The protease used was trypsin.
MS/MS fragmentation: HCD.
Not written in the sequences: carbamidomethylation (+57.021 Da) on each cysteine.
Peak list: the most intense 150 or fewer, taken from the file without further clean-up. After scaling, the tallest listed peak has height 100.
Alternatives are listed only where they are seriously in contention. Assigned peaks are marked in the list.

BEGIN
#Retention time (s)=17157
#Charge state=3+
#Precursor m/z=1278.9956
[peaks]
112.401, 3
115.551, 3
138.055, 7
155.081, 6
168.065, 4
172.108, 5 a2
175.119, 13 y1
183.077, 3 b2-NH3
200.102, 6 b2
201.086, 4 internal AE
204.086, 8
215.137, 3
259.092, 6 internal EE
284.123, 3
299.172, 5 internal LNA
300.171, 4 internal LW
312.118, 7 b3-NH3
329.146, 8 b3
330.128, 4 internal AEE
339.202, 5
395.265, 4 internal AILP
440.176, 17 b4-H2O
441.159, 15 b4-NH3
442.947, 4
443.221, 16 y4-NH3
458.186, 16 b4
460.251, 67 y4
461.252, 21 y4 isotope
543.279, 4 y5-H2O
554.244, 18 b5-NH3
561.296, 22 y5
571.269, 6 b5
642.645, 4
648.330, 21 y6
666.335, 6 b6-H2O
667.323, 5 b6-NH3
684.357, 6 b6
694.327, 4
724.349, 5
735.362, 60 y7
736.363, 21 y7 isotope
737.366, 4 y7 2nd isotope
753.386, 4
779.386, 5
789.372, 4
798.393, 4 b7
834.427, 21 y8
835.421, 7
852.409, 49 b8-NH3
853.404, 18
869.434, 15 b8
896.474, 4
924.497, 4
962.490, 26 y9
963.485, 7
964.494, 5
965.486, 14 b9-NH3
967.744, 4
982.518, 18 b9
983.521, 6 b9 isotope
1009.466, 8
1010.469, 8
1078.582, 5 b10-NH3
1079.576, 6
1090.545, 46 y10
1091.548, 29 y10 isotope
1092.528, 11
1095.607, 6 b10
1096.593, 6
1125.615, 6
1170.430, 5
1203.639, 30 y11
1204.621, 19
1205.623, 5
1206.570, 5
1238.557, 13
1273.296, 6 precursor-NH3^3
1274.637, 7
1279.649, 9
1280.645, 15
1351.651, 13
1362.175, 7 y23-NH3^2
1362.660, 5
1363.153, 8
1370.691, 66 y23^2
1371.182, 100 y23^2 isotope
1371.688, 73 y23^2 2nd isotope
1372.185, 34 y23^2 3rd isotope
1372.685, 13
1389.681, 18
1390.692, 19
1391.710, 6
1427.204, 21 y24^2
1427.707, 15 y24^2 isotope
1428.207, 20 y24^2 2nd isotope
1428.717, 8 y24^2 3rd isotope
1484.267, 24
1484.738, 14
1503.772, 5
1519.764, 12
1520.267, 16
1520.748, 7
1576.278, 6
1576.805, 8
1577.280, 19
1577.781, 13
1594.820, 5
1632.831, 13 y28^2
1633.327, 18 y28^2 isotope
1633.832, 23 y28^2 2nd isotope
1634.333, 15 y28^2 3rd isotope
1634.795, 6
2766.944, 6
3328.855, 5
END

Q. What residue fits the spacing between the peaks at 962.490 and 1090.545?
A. Observed difference: 128.055. Matching residue: glutamine (Q). Residue mass: 128.059.

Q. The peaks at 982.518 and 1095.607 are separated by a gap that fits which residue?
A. Observed difference: 113.089. Matching residue: leucine or isoleucine (L/I). Residue mass: 113.084.

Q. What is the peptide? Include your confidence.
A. QAEEILNAILPPREWVEDTQLWIQQVSSTPSTR - 99%

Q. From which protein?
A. Axonemal dynein light intermediate polypeptide 1 (DNALI1, O14645), residues 64 to 96.

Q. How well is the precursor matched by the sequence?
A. +1.6 ppm, based on a calculated m/z of 1278.9935.

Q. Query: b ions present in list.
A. b2, b3, b4, b5, b6, b7, b8, b9 and b10.

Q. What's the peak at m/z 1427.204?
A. The peak at m/z 1427.204 belongs to y24^2, i.e. the last 24 residues (LPPREWVEDTQLWIQQVSSTPSTR), charge 2+.